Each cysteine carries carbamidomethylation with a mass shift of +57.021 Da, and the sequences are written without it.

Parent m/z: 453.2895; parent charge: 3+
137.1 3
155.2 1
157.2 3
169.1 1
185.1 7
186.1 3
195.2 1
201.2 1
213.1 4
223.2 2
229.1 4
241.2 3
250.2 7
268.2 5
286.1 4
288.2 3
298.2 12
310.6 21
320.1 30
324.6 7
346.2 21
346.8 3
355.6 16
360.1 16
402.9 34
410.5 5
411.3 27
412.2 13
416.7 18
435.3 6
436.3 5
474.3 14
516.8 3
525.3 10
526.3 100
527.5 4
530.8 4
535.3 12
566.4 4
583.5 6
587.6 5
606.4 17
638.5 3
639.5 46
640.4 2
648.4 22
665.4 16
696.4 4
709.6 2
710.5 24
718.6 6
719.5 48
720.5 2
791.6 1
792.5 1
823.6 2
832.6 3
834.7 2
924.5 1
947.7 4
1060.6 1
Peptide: LK(+8)DGILAIDLLR(+10)
Probability: 99%
Other contenders: none
Modifications: a heavy SILAC label on K2 and a heavy SILAC label on R12 | Elemental formula: C49[13C]12H110N10[15N]6O17 | Monoisotopic mass: 1356.8460 Da | Error: +0.5 ppm | Intensity explained: 67% | Bond coverage: 8 of 11 | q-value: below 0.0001 | Protein: tRNA uridine 5-carboxymethylaminomethyl modification enzyme MnmG (mnmG, A6QKK1) | Location: 500-511 | Measured neutral mass: 1356.847 Da
Assignments: y_1 at 185.1, y_2 at 298.2, y_3 at 411.3, y_4 at 526.3, y_5 at 639.5, y_5++ at 320.1, y_6 at 710.5, y_6++ at 355.6, b_2 at 250.2, b_5 at 535.3, b_5++ at 268.2, b_6 at 648.4, b_6++ at 324.6, b_7 at 719.5, b_7++ at 360.1, b_8 at 832.6, b_8++ at 416.7, b_9 at 947.7, b_9++ at 474.3, b_10 at 1060.6, b_10++ at 530.8, b_11++ at 587.6, y_6-H2O++ at 346.8, y_4 isotope at 527.5, y_5 isotope at 640.4, b_7 isotope at 720.5

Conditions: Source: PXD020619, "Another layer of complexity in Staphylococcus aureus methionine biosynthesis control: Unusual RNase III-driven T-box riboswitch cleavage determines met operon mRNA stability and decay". The sample originates from Staphylococcus aureus subsp. aureus str. Newman. The sample: strain: Newman; material: cells; medium: chemically defined medium without methionine; treatment: methionine addition after methionine deprivation; dose: 10 mM methionine. Protease: trypsin. Expect fragment mass errors of up to 0.5 m/z.